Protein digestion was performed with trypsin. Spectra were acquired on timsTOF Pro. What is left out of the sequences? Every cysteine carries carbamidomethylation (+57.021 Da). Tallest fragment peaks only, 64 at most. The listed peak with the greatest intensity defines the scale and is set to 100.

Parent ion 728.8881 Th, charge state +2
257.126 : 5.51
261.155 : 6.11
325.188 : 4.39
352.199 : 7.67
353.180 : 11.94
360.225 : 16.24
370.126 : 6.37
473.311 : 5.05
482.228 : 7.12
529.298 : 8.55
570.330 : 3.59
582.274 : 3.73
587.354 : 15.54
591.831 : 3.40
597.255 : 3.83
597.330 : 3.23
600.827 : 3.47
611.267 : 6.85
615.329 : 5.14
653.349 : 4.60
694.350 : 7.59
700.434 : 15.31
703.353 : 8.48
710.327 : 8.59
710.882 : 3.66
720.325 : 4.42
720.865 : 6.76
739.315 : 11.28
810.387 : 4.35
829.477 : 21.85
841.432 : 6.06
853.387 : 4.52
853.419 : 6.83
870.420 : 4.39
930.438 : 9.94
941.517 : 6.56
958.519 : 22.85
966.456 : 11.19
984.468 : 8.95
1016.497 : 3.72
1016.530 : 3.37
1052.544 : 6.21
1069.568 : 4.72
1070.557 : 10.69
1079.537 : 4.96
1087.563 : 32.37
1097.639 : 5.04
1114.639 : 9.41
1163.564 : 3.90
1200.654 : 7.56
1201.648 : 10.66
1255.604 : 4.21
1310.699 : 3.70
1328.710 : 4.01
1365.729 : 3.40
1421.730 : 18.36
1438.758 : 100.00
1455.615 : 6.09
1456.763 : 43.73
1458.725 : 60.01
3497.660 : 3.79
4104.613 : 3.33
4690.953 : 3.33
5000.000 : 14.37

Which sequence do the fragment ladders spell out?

Precursor m/z 728.8881 at 2+ works out to 1455.762 Da neutral mass.

y series, C-terminal residue first, counted from water plus a proton (19.018):
y2 261.155: +242.137 = possibly E + L/I, or K + N
y3 360.225: +99.070 = V
y4 473.311: +113.086 = L/I
y5 587.354: +114.043 = N
y6 700.434: +113.080 = L/I
y7 829.477: +129.043 = E
y8 958.519: +129.042 = E
y9 1087.563: +129.044 = E
y10 1200.654: +113.091 = L/I
y11 1328.710: +128.056 = Q
Step from the final y ion to the whole peptide (MH+): 128.06 = Q

The b ladder begins at 1.007 (a proton) and is read from the N-terminus:
b2 257.126: +256.119 = possibly Q + Q
b(n) 870.420: +613.294 = a gap, left open
b(n) 984.468: +114.048 = N

Sequence with mass gaps: QQLEEELNLV{242.137}. Any L could be I.

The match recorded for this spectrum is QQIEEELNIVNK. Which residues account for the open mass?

NK weighs 242.138, for the gap of 242.137.
Its calculated mass is 1455.757 Da, and the precursor gives 1455.762.

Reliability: very high
Peaks accounted for: 257.13: b2 | 261.16: y2 | 352.20: b3-H2O | 353.18: b3-NH3 | 360.23: y3 | 473.31: y4 | 482.23: b4-NH3 | 570.33: y5-NH3 | 587.35: y5 | 591.83: y10-H2O++ | 600.83: y10++ | 611.27: b5-NH3 | 700.43: y6 | 739.32: b6-H2O | 829.48: y7 | 853.39: b7-NH3 | 870.42: b7 | 958.52: y8 | 966.46: b8-H2O | 984.47: b8 | 1069.57: y9-H2O | 1070.56: y9-NH3 | 1079.54: b9-H2O | 1087.56: y9 | 1200.65: y10 | 1201.65: y10 13C | 1310.70: y11-H2O | 1328.71: y11 | 1456.76: p